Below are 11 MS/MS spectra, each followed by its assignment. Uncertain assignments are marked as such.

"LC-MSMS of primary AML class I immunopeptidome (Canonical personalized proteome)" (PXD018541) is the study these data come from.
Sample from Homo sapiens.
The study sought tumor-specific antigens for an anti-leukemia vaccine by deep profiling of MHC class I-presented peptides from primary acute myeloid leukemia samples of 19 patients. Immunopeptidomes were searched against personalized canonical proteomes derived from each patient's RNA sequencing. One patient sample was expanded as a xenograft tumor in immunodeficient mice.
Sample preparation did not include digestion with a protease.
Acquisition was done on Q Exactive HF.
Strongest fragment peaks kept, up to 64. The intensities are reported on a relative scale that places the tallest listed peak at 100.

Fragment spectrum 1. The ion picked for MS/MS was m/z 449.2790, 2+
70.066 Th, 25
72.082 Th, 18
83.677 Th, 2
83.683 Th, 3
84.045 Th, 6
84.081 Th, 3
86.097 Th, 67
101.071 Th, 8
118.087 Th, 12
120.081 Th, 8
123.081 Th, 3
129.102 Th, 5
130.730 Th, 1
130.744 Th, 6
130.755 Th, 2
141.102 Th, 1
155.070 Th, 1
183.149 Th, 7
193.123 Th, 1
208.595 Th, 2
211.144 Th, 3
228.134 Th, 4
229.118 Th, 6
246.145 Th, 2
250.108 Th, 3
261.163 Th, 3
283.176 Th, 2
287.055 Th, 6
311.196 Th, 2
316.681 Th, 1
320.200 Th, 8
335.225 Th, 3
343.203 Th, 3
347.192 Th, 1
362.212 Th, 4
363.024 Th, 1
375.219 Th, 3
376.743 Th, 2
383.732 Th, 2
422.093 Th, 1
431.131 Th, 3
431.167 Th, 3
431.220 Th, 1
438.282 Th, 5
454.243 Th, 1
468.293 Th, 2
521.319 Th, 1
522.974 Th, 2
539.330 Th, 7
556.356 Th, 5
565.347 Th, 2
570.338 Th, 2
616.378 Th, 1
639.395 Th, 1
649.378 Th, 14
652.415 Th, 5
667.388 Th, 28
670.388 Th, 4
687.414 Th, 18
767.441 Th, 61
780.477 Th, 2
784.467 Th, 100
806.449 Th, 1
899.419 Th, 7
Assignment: LPARLTQV
Certainty: 98%
Intensity explained: 75% | Taxon: Homo sapiens | Neutral mass: 896.543 Da | Residues whose order the peaks leave open: none
Assigned peaks: y1 118.087; y2 246.145; y3 347.192; y5 616.378; y6 687.414; y7 784.467; b2 211.144; b4 438.282; b6 652.415; b7 780.477; y2-H2O 228.134; y2-NH3 229.118; y6-NH3 670.388; y7-NH3 767.441; y7-H2O 2+ 383.732; a2 183.149; int. PARLT 539.330; int. PARLTQ 667.388; imm(P) 70.066; imm(V) 72.082; imm(Q-NH3) 84.045; imm(L/I) 86.097; imm(Q) 101.071

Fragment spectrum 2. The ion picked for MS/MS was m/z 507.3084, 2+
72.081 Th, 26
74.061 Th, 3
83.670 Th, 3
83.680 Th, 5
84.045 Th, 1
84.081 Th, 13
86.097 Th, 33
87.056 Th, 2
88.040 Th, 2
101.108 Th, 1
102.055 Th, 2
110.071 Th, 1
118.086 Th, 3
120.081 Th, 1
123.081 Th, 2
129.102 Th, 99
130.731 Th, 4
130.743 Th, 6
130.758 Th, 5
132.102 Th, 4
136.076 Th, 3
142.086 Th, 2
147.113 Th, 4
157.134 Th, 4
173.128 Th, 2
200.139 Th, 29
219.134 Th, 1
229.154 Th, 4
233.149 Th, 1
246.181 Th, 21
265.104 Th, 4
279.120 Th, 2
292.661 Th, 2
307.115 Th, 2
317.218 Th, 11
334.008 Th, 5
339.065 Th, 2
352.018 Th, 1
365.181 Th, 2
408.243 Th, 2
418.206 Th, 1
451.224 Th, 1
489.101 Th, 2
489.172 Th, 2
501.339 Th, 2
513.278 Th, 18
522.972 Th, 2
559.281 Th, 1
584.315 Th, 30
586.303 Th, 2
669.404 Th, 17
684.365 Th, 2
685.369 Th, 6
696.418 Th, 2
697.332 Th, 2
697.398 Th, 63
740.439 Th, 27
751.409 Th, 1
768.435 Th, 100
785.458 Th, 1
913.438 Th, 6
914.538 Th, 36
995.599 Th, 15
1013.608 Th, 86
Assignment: unidentified
Neutral mass: 1012.602 Da

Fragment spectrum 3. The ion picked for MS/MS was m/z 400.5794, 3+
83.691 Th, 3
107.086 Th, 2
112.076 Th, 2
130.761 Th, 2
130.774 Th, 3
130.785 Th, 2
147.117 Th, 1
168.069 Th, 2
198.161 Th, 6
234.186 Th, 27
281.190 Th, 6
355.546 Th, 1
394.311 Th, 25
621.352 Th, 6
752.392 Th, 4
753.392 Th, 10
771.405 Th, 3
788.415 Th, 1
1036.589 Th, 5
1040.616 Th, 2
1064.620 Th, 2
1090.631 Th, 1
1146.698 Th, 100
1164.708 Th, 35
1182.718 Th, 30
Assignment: no peptide assigned
Neutral mass: 1198.716 Da

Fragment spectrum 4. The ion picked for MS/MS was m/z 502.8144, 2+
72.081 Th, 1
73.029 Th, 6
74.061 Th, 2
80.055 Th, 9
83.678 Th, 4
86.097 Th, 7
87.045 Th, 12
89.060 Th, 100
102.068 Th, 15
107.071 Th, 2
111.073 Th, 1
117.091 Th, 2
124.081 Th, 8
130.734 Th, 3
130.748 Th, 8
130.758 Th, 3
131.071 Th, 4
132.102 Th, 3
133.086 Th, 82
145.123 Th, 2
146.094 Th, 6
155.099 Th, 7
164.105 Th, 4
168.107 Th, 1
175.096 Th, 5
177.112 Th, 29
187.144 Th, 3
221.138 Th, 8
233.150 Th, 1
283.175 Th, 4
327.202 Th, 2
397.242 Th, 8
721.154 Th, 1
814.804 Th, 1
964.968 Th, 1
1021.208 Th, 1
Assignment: no reliable match
Neutral mass: 1003.614 Da

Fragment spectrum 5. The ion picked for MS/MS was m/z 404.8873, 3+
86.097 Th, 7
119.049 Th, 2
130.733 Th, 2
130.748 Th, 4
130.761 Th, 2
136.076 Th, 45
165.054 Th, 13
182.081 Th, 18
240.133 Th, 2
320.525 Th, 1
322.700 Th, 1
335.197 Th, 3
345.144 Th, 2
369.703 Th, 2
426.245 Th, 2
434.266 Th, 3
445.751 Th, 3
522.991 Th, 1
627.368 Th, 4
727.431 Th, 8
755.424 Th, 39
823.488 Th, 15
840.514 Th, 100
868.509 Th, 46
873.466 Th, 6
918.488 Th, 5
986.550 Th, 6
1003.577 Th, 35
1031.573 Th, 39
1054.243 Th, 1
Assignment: RRKGEQIYY
Certainty: 90%
Intensity explained: 83% | Taxon: Homo sapiens | Neutral mass: 1211.640 Da | Residues whose order the peaks leave open: R1-E5
Assigned peaks: y1 182.081; y2 345.144; b5 627.368; b6 755.424; b7 868.509; b8 1031.573; b6-NH3 2+ 369.703; b7-NH3 2+ 426.245; a6 727.431; a7 840.514; a8 1003.577; imm(L/I) 86.097; imm(Y) 136.076

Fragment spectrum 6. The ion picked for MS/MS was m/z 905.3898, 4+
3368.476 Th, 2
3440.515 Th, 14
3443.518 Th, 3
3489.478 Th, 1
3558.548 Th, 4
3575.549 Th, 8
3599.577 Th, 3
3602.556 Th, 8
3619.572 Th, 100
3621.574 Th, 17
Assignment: no confident match
Neutral mass: 3617.530 Da

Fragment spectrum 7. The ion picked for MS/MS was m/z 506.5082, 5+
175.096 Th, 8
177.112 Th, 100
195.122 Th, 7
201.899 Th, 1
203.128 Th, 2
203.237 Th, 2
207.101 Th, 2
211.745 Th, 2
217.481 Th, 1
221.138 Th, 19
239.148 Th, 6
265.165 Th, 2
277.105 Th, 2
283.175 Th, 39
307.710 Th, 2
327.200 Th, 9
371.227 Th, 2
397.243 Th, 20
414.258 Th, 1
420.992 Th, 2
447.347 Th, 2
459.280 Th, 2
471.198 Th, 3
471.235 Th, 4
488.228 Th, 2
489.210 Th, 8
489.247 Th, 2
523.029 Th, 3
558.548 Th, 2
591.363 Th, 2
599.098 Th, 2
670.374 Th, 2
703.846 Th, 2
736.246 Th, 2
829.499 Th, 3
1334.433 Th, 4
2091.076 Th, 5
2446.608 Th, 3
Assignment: unknown
Neutral mass: 2527.505 Da

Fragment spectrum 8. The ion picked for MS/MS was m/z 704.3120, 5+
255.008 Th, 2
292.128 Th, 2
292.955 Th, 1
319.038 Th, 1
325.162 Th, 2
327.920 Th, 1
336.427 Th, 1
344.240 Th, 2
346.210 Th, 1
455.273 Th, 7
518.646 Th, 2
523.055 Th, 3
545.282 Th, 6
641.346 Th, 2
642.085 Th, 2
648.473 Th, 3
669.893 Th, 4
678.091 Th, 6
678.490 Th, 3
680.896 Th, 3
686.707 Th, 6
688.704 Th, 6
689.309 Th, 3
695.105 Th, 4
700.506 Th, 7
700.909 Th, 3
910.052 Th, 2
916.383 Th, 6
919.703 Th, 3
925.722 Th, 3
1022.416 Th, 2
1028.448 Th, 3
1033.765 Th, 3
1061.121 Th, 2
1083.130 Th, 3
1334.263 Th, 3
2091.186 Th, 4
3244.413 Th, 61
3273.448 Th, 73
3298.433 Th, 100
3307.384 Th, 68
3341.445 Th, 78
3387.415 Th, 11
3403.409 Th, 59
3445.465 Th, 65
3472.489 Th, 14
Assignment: none found
Neutral mass: 3516.524 Da

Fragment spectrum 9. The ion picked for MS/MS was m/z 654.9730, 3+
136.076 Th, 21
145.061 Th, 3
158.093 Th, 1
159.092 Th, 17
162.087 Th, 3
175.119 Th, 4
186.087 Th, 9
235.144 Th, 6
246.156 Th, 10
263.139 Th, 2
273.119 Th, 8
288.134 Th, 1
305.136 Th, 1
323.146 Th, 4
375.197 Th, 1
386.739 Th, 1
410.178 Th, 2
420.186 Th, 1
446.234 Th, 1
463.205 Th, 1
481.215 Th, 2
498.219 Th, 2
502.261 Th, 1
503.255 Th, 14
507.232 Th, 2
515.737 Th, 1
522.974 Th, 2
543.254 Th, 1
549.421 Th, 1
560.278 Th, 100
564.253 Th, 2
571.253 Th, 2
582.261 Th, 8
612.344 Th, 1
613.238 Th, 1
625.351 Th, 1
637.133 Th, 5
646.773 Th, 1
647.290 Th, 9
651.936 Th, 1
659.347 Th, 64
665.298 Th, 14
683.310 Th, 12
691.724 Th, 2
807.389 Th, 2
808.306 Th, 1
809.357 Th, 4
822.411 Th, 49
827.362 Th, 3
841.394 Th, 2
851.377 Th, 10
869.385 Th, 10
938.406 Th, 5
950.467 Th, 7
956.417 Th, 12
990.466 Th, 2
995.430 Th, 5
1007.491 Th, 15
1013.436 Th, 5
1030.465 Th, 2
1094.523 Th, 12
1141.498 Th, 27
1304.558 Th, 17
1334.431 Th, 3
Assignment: none found
Neutral mass: 1961.897 Da

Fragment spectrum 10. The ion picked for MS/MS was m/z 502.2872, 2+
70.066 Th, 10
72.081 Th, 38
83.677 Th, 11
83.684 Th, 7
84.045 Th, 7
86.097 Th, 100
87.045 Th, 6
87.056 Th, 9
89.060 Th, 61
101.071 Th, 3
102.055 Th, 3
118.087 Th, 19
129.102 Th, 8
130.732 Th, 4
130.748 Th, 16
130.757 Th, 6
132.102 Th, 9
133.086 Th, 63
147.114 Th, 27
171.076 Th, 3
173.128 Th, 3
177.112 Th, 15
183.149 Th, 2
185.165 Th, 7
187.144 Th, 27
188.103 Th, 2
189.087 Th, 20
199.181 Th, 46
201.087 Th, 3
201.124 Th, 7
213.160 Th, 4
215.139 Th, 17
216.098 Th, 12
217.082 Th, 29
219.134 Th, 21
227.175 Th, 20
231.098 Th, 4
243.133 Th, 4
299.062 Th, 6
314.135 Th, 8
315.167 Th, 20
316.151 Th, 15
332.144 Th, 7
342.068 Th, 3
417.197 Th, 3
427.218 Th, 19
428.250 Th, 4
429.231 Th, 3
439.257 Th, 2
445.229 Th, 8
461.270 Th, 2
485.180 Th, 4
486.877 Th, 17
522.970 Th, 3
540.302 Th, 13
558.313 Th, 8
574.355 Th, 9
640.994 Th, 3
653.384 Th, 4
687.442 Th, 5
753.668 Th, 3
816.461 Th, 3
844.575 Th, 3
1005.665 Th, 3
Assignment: unidentified
Neutral mass: 1002.560 Da

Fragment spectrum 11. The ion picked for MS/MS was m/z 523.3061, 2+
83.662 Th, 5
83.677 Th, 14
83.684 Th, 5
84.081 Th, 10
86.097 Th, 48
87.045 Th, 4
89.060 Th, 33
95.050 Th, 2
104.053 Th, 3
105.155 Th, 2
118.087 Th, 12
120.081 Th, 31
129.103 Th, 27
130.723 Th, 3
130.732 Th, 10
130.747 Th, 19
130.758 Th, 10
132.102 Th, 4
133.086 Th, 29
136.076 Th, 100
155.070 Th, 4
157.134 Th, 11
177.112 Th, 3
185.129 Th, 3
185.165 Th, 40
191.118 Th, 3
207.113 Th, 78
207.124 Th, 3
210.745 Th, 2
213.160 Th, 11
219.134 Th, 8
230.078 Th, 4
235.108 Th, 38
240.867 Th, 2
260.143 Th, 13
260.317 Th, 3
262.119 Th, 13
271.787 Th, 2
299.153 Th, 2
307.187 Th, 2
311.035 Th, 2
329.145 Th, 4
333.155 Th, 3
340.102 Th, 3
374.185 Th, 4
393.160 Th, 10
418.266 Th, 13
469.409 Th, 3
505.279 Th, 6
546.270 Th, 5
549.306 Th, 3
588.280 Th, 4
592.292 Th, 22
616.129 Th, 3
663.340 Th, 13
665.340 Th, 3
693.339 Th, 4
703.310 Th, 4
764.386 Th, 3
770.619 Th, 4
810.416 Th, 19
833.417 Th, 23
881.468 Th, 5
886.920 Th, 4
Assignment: unidentified
Neutral mass: 1044.598 Da